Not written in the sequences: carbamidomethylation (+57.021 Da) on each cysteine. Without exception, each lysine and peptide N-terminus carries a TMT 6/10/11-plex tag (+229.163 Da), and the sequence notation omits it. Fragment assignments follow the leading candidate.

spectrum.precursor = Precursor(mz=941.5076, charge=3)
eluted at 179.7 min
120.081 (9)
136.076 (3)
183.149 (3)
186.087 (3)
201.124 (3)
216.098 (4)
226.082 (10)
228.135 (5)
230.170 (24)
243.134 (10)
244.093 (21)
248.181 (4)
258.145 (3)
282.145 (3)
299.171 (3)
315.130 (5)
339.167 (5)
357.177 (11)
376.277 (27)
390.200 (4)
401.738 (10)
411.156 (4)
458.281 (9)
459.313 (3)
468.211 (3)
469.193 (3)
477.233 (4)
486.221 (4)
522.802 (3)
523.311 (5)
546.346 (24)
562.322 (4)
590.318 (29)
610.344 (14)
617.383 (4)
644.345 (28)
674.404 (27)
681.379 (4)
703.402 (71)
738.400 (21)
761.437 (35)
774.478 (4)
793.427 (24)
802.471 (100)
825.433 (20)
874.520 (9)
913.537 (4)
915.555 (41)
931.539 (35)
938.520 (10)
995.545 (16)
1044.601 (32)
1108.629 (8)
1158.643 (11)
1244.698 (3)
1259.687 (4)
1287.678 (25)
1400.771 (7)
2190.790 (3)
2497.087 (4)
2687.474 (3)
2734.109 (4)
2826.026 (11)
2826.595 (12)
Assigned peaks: b5+ = 802.471, b4+ = 703.402, b6+ = 915.555, y6-CH4SO+ = 761.437, y8-CH4SO+ = 931.539, b7+ = 1044.601, b3+ = 590.318, y1+ = 376.277, y5-CH4SO+ = 674.404, b9+ = 1287.678, intact tag = 230.170, y3-CH4SO+ = 546.346, int. EN = 244.093, y5+ = 738.400, y6+ = 825.433, y8+ = 995.545, y3+ = 610.344, int. LEN = 357.177, b8+ = 1158.643, int. EN-H2O = 226.082, y7+ = 938.520, int. LE = 243.134, y7-CH4SO+ = 874.520, y9+ = 1108.629, b10+ = 1400.771, y2+ = 523.311, int. NAE = 315.130, int. LEN-H2O = 339.167, int. LN = 228.135, y4+ = 681.379, b2+ = 477.233, a9+ = 1259.687, a3+ = 562.322, a5+ = 774.478, int. LENE = 486.221, y4-CH4SO+ = 617.383, b1+ = 390.200, int. SGA = 216.098, int. GLS = 258.145, int. NA = 186.087, int. LNA = 299.171, y2-CH4SO+ = 459.313, int. SL = 201.124
Assignment: CSLLVLENELNAELGLSGASM(+15.99)K
Probability: 99%
Matched intensity: 83%
Bonds covered: 19 of 21
Protein match: Apolipoprotein B-100 (APOB, P04114)
Species: Homo sapiens
Observed mass: 2821.501 Da
Order not fixed by the main ion series: N11-E13

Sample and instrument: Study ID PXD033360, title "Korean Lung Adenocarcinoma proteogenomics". Origin (species): Homo sapiens. Recorded for this sample: material: lung tissue; clinical group: never-smoker lung adenocarcinoma without EGFR or ALK alteration; extract: tryptic peptides, high-pH reversed-phase fraction, global proteome; fraction: 23. Protease: trypsin. Fragmentation: HCD; instrument: Q Exactive.